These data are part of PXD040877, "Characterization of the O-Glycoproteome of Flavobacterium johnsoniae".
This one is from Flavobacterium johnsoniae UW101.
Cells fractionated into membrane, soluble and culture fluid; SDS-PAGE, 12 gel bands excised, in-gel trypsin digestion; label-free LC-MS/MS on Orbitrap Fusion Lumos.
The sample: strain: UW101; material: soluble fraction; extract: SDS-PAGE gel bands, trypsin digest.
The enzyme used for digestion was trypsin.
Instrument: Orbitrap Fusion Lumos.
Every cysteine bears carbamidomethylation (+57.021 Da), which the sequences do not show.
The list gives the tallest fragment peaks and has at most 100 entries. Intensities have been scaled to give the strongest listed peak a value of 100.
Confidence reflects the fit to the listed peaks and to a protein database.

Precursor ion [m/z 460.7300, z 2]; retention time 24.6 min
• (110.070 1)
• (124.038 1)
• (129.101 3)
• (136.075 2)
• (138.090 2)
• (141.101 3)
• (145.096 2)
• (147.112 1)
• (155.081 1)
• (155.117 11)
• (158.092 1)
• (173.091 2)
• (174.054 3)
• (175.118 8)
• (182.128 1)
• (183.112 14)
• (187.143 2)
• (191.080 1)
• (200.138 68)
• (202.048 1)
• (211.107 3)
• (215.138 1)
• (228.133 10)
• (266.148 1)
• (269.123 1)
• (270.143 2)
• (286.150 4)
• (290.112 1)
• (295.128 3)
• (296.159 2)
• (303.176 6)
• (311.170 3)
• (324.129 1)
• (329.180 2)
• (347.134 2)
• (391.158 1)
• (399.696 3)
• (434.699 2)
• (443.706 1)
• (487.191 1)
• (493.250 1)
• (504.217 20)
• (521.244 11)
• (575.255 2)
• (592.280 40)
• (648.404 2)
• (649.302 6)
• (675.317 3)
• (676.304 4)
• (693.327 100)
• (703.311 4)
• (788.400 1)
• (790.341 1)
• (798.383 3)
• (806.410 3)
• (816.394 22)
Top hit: NLTAW[+31.9898]QR, 0.90
Mass error: -6.2 ppm
Backbone bonds with an ion: 6 of 6
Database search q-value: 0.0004
Source protein: Acetyl-coenzyme A carboxylase carboxyl transferase subunit alpha (accA, A5FNY7)
Protein positions: 52-58
Taxon: Flavobacterium johnsoniae
Neutral mass: 919.445 Da
Order not shown by the fragments: none
Assigned peaks:
y1 +R: 175.12
y2 +Q: 303.18
y3 +W[+31.9898]: 521.24
y4 +A: 592.28
y5 +T: 693.33
y6 +L: 806.41
b2 +NL: 228.13
b3 +T: 329.18
y1-NH3: 158.09
y2-NH3: 286.15
y3-NH3: 504.22
y4-NH3: 575.26
y5-H2O: 675.32
y5-NH3: 676.30
y6-H2O: 788.40
b2-NH3: 211.11
b3-H2O: 311.17
a2: 200.14
int. TA-CO: 145.10
int. TA-H2O: 155.08
int. TA: 173.09
int. LT-CO: 187.14
int. LT: 215.14
int. AW[+31.9898]: 290.11
int. W[+31.9898]Q: 347.13
int. TAW[+31.9898]: 391.16